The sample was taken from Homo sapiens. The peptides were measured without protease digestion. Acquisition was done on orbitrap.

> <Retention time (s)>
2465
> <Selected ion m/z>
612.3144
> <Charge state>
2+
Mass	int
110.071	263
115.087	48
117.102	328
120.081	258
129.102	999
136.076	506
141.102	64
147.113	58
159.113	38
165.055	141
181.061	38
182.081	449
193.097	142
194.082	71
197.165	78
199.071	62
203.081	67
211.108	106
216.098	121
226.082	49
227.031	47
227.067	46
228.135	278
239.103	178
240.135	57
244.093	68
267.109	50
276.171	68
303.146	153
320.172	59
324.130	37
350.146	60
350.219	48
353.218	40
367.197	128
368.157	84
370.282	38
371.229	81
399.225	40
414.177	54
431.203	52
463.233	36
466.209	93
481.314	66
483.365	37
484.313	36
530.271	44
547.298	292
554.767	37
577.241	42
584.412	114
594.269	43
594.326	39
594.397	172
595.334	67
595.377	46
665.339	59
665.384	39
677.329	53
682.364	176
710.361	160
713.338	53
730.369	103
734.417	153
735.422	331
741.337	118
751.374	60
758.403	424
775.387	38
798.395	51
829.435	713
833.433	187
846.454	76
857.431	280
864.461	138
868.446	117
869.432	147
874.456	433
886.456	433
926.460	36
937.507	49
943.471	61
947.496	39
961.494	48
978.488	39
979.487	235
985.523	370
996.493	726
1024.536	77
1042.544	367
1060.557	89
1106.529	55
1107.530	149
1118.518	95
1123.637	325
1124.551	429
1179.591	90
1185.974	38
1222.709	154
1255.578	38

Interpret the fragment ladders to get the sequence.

Precursor m/z 612.3144, charge 2+, neutral mass 1222.614 Da.

With water plus a proton (19.018) as the starting point, the y ladder from the C-terminus reads:
y1 182.081: +163.063 = Y
y2 239.103: +57.022 = G
y3 367.197: +128.094 = K
y5 677.329: +310.132 = tentatively F + Y, order unknown
y6 833.433: +156.104 = R
y7 996.493: +163.060 = Y
y8 1124.551: +128.058 = Q
What remains between the final y ion and the whole peptide (MH+)? 99.07 = V

b fragments, read from the N-terminus, starting with one proton (1.007):
b2 228.135: +227.128 = tentatively A + R, or L/I + N, or Q + V, order unknown
b4 547.298: +319.163 = tentatively R + Y, order unknown
b5 710.361: +163.063 = Y
b6 857.431: +147.070 = F
b7 985.523: +128.092 = K
b8 1042.544: +57.021 = G
(MH+ - H2O) less the final b ion: 163.07 = Y

Matched peptide: VQYRYFKGY. Calculated mass: 1222.613 Da.

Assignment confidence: near certain, 99%
Peak identities: 120.081 = imm F, 136.076 = imm Y, 182.081 = y1, 211.108 = b2-NH3, 228.135 = b2, 239.103 = y2, 367.197 = y3, 530.271 = b4-NH3, 547.298 = b4, 595.334 = int. RYFK, 677.329 = y5, 682.364 = a5, 710.361 = b5, 829.435 = a6, 833.433 = y6, 857.431 = b6, 985.523 = b7, 996.493 = y7, 1024.536 = b8-H2O, 1042.544 = b8, 1107.530 = y8-NH3, 1124.551 = y8